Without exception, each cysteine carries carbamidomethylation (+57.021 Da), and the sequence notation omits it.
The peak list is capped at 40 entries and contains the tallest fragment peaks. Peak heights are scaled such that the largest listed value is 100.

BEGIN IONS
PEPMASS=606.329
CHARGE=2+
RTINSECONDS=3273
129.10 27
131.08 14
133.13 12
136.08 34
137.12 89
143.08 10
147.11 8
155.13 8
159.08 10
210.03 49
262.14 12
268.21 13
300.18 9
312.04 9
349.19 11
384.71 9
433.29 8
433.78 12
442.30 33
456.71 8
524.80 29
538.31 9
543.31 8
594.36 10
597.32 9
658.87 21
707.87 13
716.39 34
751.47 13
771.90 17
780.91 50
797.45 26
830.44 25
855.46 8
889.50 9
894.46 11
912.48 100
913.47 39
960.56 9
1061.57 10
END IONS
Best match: YK(+8.01)DGTELELK(+8.01)
Assignment confidence: 99%
Calculated monoisotopic mass: 1210.6416 Da; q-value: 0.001; Measured neutral mass: 1210.643 Da; Residues whose order the peaks leave open: G4-E8
Labelled peaks:
155.13,y1
268.21,y2
797.45,y7
912.48,y8
524.80,y9 2+
300.18,b2
137.12,y1-H2O
894.46,y8-H2O
597.32,parent-H2O 2+
136.08,imm(Y)

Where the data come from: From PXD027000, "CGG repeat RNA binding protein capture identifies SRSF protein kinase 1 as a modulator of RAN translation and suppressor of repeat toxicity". Source organism: Homo sapiens. The study captures proteins bound to CGG repeat RNA inside cells to find regulators of repeat-associated non-AUG (RAN) translation in FXTAS. HEK293T cells were SILAC-labelled, with light cells expressing a PP7-tagged AUG-nLuc control RNA, medium cells a CGG100 repeat RNA and heavy cells a GGGGCC70 repeat RNA. Tagged RNAs were pulled down via FLAG-tagged PP7 coat protein under basal conditions or after thapsigargin-induced stress, in two independent experiments. Experimental condition: strain: HEK293T; material: cells; extract: FLAG pull-down of PP7-tagged RNA. The proteins underwent trypsin digestion. Spectra were acquired by HCD fragmentation; the instrument was Orbitrap Fusion.